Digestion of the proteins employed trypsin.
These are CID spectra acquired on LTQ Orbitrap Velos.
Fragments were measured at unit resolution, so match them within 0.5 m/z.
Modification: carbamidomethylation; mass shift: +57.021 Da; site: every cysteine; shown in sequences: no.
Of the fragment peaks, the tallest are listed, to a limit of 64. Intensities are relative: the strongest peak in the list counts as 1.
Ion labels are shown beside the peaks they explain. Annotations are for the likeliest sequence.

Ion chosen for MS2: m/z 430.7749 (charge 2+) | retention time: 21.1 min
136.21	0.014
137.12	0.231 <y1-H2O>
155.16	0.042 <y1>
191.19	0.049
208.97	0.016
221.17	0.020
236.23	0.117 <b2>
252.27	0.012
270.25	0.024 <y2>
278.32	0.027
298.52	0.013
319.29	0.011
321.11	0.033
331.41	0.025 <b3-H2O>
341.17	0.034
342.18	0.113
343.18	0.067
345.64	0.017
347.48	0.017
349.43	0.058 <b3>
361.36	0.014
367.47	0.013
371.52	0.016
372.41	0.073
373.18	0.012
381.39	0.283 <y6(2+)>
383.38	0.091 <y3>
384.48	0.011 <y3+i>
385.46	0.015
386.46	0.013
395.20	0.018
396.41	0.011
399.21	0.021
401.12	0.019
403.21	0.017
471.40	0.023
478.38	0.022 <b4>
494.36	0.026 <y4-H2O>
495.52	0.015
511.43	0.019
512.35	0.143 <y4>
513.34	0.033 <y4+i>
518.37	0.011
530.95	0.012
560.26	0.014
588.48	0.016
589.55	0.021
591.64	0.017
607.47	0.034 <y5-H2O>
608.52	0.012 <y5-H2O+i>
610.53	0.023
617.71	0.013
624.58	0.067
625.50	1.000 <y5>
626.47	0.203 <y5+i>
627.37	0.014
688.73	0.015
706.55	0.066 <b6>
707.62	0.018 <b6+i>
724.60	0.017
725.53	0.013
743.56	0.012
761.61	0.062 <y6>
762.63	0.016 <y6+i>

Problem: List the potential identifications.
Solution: {"VK[+8.0142]IELDK[+8.0142]": 0.99}